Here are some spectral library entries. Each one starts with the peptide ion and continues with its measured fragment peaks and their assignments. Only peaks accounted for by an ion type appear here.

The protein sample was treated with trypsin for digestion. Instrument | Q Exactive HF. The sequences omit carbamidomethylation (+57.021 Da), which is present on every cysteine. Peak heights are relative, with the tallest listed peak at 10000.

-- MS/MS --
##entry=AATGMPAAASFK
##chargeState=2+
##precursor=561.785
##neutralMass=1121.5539
mz, Int., ion
691.376, 10000, y7+
104.053, 9667, imm. M
147.113, 6878, y1+
129.102, 6286, y1-H2O+
230.113, 5243, int(ATG)
120.081, 5106, imm. F
143.081, 4821, b2+
115.087, 4101, a2+
130.086, 3772, y1-NH3+
84.081, 3493, imm. K-NH3
283.140, 2831, b4-H2O+
346.191, 2567, y7++
240.134, 2340, int(PAA)
311.171, 2007, int(PAAA)
523.287, 1646, y5+
212.103, 1550, int(ATG-H2O)
381.209, 1452, y3+
545.272, 1359, int(PAAASF)
398.204, 1204, int(PAAAS)
452.248, 1125, y4+
879.430, 1120, y9+
594.323, 1056, y6+
Match confidence: almost certain, 99%